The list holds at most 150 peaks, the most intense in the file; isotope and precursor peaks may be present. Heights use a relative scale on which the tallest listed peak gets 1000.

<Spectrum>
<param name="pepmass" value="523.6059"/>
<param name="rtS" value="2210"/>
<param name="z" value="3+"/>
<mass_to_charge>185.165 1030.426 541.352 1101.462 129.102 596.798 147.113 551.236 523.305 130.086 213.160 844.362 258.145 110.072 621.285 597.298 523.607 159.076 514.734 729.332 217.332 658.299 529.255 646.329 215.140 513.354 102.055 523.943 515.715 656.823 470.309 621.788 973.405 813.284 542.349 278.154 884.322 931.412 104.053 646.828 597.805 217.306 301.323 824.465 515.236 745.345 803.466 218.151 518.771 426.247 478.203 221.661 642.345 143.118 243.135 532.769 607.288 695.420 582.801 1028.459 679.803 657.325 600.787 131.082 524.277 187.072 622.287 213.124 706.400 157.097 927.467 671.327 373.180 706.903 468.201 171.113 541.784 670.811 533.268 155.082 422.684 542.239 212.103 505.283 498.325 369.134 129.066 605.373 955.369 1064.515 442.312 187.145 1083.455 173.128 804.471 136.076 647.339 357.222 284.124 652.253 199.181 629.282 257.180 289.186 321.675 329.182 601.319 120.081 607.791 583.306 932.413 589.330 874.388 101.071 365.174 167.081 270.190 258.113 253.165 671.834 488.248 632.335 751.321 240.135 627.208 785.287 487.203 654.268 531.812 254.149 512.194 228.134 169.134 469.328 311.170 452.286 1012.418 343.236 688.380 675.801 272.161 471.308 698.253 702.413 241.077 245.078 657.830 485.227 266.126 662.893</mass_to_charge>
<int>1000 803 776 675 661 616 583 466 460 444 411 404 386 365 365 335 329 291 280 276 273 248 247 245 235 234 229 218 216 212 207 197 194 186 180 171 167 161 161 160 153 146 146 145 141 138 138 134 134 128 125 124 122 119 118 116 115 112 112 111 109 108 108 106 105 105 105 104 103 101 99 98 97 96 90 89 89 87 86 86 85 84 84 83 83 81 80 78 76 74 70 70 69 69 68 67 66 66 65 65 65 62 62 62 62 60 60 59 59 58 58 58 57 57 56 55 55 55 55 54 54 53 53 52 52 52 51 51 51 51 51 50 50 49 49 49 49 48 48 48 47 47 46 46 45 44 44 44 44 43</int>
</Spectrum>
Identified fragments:
| m/z | ion |
|---|---|
| 147.113 | y1 |
| 278.154 | y2 |
| 505.283 | y4 |
| 642.345 | y5 |
| 321.675 | y5(2+) |
| 745.345 | y6 |
| 373.180 | y6(2+) |
| 874.388 | y7 |
| 931.412 | y8 |
| 1028.459 | y9 |
| 514.734 | y9(2+) |
| 270.190 | b2 |
| 357.222 | b3 |
| 470.309 | b4 |
| 541.352 | b5 |
| 695.420 | b7 |
| 824.465 | b8 |
| 927.467 | b9 |
| 1064.515 | b10 |
| 532.769 | b10(2+) |
| 596.798 | b11(2+) |
| 646.329 | b12(2+) |
| 129.102 | y1-H2O |
| 130.086 | y1-NH3 |
| 488.248 | y4-NH3 |
| 253.165 | b2-NH3 |
| 442.312 | a4 |
| 513.354 | a5 |
| 523.607 | precursor(3+) |
| 254.149 | internal-SLA-H2O |
| 272.161 | internal-SLA |
| 284.124 | internal-PGE |
| 369.134 | internal-CHQ |
| 468.201 | internal-CHQV |
| 652.253 | internal-PGECHQ |
| 101.071 | Imm-Q |
| 102.055 | Imm-E |
| 104.053 | Imm-M |
| 110.072 | Imm-H |
| 471.308 | b4 iso1 |
| 515.236 | y9(2+) iso1 |
| 523.943 | precursor(3+) iso1 |
| 524.277 | precursor(3+) iso2 |
| 533.268 | b10(2+) iso1 |
| 597.298 | b11(2+) iso1 |
| 597.805 | b11(2+) iso2 |
| 646.828 | b12(2+) iso1 |
| 932.413 | y8 iso1 |
Putative peptide: LRSLAPGECHQVMK
Chance of being right: 99%
Modified residues: none
Elemental formula: C66H113N21O19S2
Calculated mass: 1567.7963 Da
Explained intensity: 38%
Bonds covered: 12 of 13
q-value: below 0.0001
Looks chimeric with: VLTGVAGEDAECHAAK [z=3] - b2 213.160, y2 218.151, y3 289.186, y4 426.247, y5 529.255, y6 658.299, y7 729.332, y8 844.362, y9 973.405, y10 1030.426, y11 1101.462

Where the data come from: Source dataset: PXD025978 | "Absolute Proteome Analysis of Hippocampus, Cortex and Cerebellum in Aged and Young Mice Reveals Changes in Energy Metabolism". organism=Mus musculus. Recorded for this sample: strain: C57BL/10J; extract: SDS lysate, MED FASP LysC and trypsin digest. The protein sample was treated with trypsin for digestion. MS2 spectra: HCD, acquired on Q Exactive HF.